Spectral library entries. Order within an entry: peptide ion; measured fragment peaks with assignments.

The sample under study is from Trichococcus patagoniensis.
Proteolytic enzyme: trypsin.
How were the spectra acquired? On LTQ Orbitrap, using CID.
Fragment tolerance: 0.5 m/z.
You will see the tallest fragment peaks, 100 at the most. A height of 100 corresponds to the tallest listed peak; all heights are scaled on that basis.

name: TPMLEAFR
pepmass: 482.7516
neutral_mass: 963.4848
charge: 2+
m/z	intensidade	atribuição
175.04	3	y1
181.04	2	b2-H2O
198.94	8	b2
207.11	5
211.21	6
217.40	22
228.29	1
238.74	2
239.99	7
253.16	2
255.12	6
272.16	4
280.41	6
308.68	4
311.70	7
321.85	4
330.56	6
343.33	8
350.53	7
354.47	2
355.92	4
367.30	8
368.15	24
379.53	4
381.44	4
382.55	4
383.49	10	y6++
392.99	30	y3
398.81	12
407.34	12
408.04	4
409.91	3
411.42	7
412.28	4
415.46	4
419.58	9
420.35	7
422.34	5
424.85	6
432.28	100	y7++
433.44	7
434.63	3
437.15	15
438.15	5
439.03	28
441.62	3
442.85	14
452.98	7
454.10	41
455.60	21
460.47	20
463.33	13
464.32	73
465.09	17
466.09	4
468.70	9
472.44	18
473.30	15
474.16	14
504.10	2	y4-H2O
508.01	11
519.38	5
522.37	28	y4
523.30	5	y4 isotope
539.34	2
553.60	6
572.06	8	b5
573.27	6
595.65	7
635.41	36	y5
636.50	9	y5 isotope
642.37	1
659.78	6
660.57	4
766.19	13	y6
772.05	4
833.11	9
863.32	26	y7
END
Match probability: 99%